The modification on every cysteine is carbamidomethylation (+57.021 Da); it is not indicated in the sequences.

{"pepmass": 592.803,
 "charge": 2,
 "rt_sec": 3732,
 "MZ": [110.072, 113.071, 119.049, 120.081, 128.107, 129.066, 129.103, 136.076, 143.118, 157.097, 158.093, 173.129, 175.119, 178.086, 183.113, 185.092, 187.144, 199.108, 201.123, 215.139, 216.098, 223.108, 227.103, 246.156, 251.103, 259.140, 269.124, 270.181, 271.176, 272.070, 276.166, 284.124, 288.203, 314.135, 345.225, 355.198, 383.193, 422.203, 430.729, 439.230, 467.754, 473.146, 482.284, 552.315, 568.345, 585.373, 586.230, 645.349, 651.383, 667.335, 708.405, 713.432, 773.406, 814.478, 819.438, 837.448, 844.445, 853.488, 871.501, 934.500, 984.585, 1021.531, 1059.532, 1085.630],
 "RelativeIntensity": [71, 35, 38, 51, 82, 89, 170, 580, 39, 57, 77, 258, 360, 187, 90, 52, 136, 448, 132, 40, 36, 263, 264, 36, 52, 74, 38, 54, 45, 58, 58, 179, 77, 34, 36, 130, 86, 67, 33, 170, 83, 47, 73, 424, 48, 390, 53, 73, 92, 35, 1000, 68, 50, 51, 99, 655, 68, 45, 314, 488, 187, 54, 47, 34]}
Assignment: YSPEGVLYTR
ID confidence: confident, 99%
Alternatives: nothing close
Formula: C54H81N13O17 | Calculated mass: 1183.5873 Da | Intensity explained: 64% | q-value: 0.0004 | Order not fixed by the main ion series: none
Fragment ions:
129.103 → internal GV-CO
136.076 → immonium Y
157.097 → internal GV
158.093 → y1-NH3
175.119 → y1
185.092 → internal SP
199.108 → internal PE-CO
223.108 → a2
227.103 → internal PE
251.103 → b2
259.140 → y2-NH3
270.181 → internal GVL
276.166 → y2
284.124 → internal PEG
314.135 → internal SPE
383.193 → internal PEGV
422.203 → y3-NH3
439.230 → y3
467.754 → y8²⁺
552.315 → y4
651.383 → y5
708.405 → y6
819.438 → y7-H2O
837.448 → y7
934.500 → y8
1021.531 → y9

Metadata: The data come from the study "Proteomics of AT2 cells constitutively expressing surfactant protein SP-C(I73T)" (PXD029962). The analysed material came from Mus musculus. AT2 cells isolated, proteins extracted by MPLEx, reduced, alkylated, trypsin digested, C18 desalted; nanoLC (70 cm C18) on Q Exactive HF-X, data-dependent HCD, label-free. Experimental condition: strain: C57BL/6J; material: isolated lung alveolar type 2 cells; genotype: wild type (WT/CreERT). Digested with trypsin. Note that fragmentation was by HCD.